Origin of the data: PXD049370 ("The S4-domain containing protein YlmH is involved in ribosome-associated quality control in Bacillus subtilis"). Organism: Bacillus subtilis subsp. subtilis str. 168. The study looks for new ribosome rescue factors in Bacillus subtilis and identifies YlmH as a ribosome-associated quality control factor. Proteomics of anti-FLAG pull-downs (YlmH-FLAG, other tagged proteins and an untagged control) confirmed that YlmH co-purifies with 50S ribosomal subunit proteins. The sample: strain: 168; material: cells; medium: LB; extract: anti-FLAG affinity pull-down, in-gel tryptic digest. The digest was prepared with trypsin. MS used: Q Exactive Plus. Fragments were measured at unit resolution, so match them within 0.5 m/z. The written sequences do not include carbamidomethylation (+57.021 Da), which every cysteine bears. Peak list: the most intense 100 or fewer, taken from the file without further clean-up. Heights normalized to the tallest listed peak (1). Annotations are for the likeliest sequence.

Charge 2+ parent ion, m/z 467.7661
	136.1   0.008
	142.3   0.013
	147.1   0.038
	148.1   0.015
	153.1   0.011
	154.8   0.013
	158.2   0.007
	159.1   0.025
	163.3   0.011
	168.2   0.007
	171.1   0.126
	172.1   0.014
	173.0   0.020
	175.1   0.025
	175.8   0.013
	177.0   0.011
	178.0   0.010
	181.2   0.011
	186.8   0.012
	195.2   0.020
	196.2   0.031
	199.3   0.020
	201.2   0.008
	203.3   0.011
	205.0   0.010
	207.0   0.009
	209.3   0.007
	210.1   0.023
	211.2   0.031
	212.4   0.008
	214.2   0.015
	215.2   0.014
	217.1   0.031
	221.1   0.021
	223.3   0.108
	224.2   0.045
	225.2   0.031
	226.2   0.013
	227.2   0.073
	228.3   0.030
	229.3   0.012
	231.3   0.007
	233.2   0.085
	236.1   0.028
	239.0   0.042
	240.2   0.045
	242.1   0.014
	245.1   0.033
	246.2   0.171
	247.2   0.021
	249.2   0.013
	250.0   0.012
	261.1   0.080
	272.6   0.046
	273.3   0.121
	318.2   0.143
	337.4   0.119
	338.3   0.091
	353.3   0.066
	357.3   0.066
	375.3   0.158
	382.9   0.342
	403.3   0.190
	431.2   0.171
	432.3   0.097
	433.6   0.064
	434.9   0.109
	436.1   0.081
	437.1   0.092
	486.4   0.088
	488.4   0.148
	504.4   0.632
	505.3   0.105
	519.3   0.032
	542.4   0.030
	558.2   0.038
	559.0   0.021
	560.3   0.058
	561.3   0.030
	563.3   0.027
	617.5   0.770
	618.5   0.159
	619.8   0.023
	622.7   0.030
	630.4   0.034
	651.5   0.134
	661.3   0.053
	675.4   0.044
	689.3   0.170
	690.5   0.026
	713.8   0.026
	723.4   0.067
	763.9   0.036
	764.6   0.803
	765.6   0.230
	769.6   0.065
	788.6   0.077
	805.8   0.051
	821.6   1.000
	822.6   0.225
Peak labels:
147.1  y1
171.1  b2
246.2  y2
318.2  b3
357.3  y3-H2O
375.3  y3
382.9  y6(2+)
403.3  a4
431.2  b4
504.4  y4
505.3  y4+i
542.4  b5-H2O
560.3  b5
617.5  y5
618.5  y5+i
689.3  b6
764.6  y6
765.6  y6+i
788.6  b7
Candidate: GLFLEEVK
ID confidence: very high
Lower-ranked matches: none close
Modified residues: none
Error: +0.5 ppm
Matched intensity: 51%
Protein match: Amino acid adenylation domain-containing protein (J5227_23425, A0A8I2BB89)
Residues: 364-371
Taxon: Bacillus subtilis
Measured neutral mass: 933.518 Da